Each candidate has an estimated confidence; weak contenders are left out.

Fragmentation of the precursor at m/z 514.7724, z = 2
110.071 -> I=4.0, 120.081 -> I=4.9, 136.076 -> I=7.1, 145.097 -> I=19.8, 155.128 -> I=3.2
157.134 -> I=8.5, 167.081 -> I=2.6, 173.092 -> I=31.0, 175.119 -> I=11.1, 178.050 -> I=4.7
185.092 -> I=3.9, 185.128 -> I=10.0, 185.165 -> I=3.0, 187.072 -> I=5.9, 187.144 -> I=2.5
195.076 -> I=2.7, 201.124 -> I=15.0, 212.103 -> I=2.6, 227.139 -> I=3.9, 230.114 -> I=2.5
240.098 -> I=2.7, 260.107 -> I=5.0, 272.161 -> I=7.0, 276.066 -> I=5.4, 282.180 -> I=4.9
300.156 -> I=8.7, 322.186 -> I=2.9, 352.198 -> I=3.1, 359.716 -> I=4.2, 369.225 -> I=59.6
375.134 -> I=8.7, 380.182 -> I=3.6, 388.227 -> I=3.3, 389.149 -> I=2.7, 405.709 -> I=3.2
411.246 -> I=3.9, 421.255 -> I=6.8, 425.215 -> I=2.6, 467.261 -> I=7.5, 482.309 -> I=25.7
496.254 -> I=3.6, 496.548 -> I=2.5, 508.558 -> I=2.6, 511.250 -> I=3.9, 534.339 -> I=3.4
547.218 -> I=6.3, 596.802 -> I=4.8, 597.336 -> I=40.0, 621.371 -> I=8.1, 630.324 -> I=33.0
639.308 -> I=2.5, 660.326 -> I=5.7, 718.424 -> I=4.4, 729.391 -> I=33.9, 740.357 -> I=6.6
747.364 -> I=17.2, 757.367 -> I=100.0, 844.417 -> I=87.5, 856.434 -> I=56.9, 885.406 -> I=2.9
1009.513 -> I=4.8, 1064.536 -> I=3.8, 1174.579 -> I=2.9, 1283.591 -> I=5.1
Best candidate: DAIVYGQPR[+10.0083] 0.75
Measured neutral mass: 1027.530 Da
Peak identities:
- 185.128: y(1)
- 282.180: y(2)
- 467.261: y(4)
- 630.324: y(5)
- 729.391: y(6)
- 187.072: b(2)
- 300.156: b(3)
- 747.364: b(7)
- 844.417: b(8)
- 272.161: a(3)
- 136.076: imm(Y)

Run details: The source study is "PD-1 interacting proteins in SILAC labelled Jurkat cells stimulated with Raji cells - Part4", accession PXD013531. Organism(s): Homo sapiens. Recorded for this sample: strain: Jurkat T cells with heavy-labelled Raji B cells; material: PD-1-OST affinity-purified complexes from cell lysate; extract: Strep-Tactin affinity purification. Cleaved with trypsin. Spectra were acquired on Orbitrap Fusion Lumos. Processing: isotope clusters collapsed and converted to charge 1; other peaks left as measured.